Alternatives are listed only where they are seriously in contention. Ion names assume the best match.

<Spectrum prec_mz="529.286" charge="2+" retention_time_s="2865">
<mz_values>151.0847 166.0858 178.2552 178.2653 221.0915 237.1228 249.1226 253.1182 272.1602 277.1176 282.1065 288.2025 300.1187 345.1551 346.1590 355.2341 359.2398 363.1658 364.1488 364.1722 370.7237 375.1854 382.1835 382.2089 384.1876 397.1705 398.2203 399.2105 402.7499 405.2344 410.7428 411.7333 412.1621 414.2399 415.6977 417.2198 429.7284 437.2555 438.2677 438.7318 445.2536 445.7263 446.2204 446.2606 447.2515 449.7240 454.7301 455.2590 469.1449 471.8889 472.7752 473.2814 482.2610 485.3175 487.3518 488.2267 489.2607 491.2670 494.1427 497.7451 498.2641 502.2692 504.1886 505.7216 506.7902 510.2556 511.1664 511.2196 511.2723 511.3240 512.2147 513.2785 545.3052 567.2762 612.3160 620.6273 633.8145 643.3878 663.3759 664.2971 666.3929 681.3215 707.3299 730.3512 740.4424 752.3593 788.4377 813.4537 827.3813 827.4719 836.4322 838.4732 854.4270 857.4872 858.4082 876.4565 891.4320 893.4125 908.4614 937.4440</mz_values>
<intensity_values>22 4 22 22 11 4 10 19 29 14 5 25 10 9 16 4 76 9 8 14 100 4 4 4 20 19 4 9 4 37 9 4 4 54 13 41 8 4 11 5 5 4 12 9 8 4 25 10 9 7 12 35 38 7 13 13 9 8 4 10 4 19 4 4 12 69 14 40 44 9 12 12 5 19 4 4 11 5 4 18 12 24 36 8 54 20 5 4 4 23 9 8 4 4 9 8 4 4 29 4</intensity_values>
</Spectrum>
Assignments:
- y2 +RL, 288.20
- y3 +A, 359.24
- y4 +N, 473.28
- y6 +LG, 643.39
- y7 +P, 740.44
- y7 2+, 370.72
- y8 +S, 827.47
- y8 2+, 414.24
- y5-NH3, 513.28
- y8-H2O 2+, 405.23
- b3-H2O, 300.12
- b4-H2O, 397.17
- b5-H2O, 510.26
- b6-H2O, 567.28
- b7-H2O, 681.32
- b8-H2O, 752.36
- b9-H2O, 908.46
- b9-H2O 2+, 454.73
- PLGN internal, 382.21
- GNAR internal, 399.21
Best match: ETSPLGNARL (firm)
Mods: none; Molecular formula: C44H76N14O16; Calculated mass: 1056.5564 Da; Explained intensity: 43%; Bonds covered: 6 of 9; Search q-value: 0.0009; Protein match: NK-tumor recognition protein (NKTR, P30414); Taxon: Homo sapiens; Precursor neutral mass: 1056.557 Da

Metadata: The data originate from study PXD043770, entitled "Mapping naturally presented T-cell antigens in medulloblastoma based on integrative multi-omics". organism=Homo sapiens. Conditions of this sample: material: brain tumor tissue; clinical group: medulloblastoma; extract: HLA class I immunoprecipitation (W6/32). No protease was added before measurement. Instrument and fragmentation method: Orbitrap Fusion Lumos, CID.